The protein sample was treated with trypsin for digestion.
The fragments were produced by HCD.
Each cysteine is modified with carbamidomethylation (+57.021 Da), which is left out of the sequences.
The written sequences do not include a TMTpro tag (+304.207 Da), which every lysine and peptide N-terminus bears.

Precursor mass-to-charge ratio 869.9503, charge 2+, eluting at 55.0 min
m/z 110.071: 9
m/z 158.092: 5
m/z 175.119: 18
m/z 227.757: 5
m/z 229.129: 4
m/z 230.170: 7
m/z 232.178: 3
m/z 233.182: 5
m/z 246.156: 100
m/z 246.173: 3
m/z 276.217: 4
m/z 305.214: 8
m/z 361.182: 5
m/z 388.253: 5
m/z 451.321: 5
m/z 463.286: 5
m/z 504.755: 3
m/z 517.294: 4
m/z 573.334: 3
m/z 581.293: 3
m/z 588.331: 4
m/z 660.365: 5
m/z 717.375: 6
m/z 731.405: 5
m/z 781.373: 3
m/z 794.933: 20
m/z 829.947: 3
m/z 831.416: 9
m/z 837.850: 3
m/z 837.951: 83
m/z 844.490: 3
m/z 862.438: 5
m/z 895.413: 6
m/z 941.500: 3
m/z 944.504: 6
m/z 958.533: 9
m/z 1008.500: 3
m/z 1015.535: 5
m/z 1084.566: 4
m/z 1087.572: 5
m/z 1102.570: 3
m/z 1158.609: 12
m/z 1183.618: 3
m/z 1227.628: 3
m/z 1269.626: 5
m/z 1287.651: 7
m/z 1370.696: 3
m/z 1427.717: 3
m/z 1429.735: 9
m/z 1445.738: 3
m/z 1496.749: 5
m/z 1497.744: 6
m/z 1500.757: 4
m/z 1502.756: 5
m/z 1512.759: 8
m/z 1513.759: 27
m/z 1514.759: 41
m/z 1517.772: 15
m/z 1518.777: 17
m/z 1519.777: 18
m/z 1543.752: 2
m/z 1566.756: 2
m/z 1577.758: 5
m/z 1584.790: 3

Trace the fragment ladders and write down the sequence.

Neutral mass 1737.886 Da (precursor m/z 869.9503, 2+).

y ladder, starting at 19.018 for water plus a proton, read from the C-terminus:
y1 175.119: +156.101 = R
y2 246.156: +71.037 = A
y3 361.182: +115.026 = D
y5 573.334: +212.152 = possibly L/I + V
y6 660.365: +87.031 = S
y7 731.405: +71.040 = A
y8 844.490: +113.085 = L/I
y9 958.533: +114.043 = N
y10 1087.572: +129.039 = E
y11 1158.609: +71.037 = A
y12 1287.651: +129.042 = E
Subtract the last y ion from the whole peptide (MH+): 451.24 = M(+15.99) with the terminal +304.21

Here is the b series, read from the N-terminus and starting from a proton (1.007):
b2 581.293: +580.286 = possibly E + M(+15.99), after taking off the terminal +304.21
b4 781.373: +200.080 = possibly A + E
b5 895.413: +114.040 = N
b6 1008.500: +113.087 = L/I

Together the steps give M[Oxidation]EAENLAS<gap 212.152>DAR, with each open stretch written as its mass. L = Leu or Ile.

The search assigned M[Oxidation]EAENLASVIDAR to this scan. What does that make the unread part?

VI weighs 212.152, for the gap of 212.152.
Total: 1737.889 Da calculated, 1737.886 Da from the precursor.

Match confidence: almost certain
Matched peaks: 158.09 = y1-NH3+, 175.12 = y1+, 229.13 = y2-NH3+, 246.16 = y2+, 305.21 = intact tag, 361.18 = y3+, 517.29 = b2-CH4SO+, 573.33 = y5+, 581.29 = b2+, 588.33 = b3-CH4SO+, 660.37 = y6+, 717.38 = b4-CH4SO+, 731.41 = y7+, 781.37 = b4+, 831.42 = b5-CH4SO+, 837.95 = precursor-CH4SO++, 844.49 = y8+, 895.41 = b5+, 941.50 = y9-NH3+, 944.50 = b6-CH4SO+, 958.53 = y9+, 1008.50 = b6+, 1015.54 = b7-CH4SO+, 1087.57 = y10+, 1102.57 = b8-CH4SO+, 1158.61 = y11+, 1287.65 = y12+